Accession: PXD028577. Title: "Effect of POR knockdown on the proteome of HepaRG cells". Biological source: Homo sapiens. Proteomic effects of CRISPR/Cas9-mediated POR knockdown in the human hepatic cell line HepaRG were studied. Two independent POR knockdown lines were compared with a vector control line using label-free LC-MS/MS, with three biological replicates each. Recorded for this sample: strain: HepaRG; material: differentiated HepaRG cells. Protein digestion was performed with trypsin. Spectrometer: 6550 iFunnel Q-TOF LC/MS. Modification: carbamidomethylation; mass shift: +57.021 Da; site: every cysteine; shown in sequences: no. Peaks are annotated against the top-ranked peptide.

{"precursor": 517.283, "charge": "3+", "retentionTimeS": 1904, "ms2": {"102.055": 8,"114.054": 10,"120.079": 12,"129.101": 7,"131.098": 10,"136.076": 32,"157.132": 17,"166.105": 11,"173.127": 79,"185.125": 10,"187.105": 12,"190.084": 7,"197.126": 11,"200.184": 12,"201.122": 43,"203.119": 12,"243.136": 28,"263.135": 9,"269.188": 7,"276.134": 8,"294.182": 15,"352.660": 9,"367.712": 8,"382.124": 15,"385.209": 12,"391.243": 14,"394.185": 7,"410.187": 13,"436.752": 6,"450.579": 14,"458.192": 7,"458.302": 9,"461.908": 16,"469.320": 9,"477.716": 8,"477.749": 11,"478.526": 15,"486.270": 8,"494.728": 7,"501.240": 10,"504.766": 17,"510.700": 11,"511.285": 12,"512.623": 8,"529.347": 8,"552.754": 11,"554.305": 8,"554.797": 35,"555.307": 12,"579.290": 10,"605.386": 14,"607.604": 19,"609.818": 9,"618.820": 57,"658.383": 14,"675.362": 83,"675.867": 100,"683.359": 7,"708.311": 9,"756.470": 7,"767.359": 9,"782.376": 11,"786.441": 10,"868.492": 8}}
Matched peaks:
504.766 y8 2+
554.305 y9 2+ +V
618.820 y10 2+ +E
675.362 y11 2+ +I
450.579 y11 3+
201.122 b2 +SL
129.101 y1-H2O
609.818 y10-H2O 2+
173.127 a2
102.055 imm E
136.076 imm Y
675.867 y11 2+ M+1
Proposed peptide: SLIEVYMRPLSNK
Reliability: fairly high
Other possibilities: none found
Elemental formula: C69H116N18O20S
Calculated mass: 1548.8334 Da
Protein: Alpha-N-acetylgalactosaminidase (NAGA, P17050)
Location: 322-334
Organism: Homo sapiens
Neutral mass: 1548.827 Da
Order not fixed by the main ion series: S1-L2, Y6-K13